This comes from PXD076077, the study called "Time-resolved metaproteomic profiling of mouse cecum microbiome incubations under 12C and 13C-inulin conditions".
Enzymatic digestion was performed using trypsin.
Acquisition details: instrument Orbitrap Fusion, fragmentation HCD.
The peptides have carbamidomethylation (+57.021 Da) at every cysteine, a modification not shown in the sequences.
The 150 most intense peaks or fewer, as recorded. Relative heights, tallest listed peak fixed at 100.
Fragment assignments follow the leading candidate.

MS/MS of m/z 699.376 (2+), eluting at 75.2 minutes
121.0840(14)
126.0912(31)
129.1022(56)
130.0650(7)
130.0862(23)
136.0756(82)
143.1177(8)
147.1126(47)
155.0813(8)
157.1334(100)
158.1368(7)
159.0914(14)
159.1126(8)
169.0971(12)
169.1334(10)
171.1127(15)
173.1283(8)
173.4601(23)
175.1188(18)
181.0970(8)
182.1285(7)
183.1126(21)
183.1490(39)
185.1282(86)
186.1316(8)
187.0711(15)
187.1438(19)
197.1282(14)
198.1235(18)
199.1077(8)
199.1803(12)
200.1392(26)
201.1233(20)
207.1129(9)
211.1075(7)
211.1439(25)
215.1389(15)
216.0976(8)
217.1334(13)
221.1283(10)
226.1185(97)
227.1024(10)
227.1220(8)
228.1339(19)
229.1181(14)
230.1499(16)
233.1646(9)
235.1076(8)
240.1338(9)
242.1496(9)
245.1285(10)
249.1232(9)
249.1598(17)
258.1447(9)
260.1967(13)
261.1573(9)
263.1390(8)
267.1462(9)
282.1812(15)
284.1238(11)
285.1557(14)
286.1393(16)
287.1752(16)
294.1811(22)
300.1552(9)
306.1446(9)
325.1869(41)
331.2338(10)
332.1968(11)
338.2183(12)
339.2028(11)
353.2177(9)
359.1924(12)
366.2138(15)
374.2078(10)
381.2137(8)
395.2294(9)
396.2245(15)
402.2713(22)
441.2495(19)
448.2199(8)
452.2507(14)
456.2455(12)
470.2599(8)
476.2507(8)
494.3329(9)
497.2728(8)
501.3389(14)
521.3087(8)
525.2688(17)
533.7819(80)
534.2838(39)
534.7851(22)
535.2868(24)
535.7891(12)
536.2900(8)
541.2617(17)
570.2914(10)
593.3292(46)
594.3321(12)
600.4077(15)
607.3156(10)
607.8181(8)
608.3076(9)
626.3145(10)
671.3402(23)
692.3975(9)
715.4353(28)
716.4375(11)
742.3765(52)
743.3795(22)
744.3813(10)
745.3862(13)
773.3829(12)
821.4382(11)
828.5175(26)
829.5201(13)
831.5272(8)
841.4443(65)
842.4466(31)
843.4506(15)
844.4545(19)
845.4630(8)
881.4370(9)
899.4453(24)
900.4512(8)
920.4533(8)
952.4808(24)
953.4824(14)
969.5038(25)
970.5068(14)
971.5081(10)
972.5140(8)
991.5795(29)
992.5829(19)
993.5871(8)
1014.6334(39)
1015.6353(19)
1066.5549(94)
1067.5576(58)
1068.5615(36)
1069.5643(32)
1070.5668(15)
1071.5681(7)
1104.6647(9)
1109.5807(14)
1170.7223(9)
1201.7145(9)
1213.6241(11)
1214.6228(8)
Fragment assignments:
y1 +K 147.11
y2 +F 294.18
y3 +F 441.25
y4 +E 570.29
y5 +T 671.34
y6 +A 742.38
y7 +V 841.44
y8 +Q 969.50
y9 +P 1066.55
y9^2 533.78
y10 +F 1213.62
y10^2 607.32
b2 +AL 185.13
b3 +F 332.20
y1-H2O 129.10
y1-NH3 130.09
y8-NH3 952.48
y8-H2O^2 476.25
y9-NH3^2 525.27
a2 157.13
internal-PQV 325.19
internal-PQVA 396.22
internal-PQVAT 497.27
internal-PQVATE 626.31
a2+i 158.14
b2+i 186.13
y9^2+i 534.28
y9^2+2i 534.79
y9^2+3i 535.29
y10^2+i 607.82
y6+i 743.38
y6+2i 744.38
y7+i 842.45
y7+2i 843.45
y8-NH3+i 953.48
y8+i 970.51
y8+2i 971.51
y8+3i 972.51
y9+i 1067.56
y9+2i 1068.56
y9+3i 1069.56
y10+i 1214.62
ID: ALFPQVATEFFK (0.99)
Calculated mass: 1396.7391 Da | Share of listed intensity explained: 43% | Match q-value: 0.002 | Precursor neutral mass: 1396.737 Da | Termini: one end was not made by the enzyme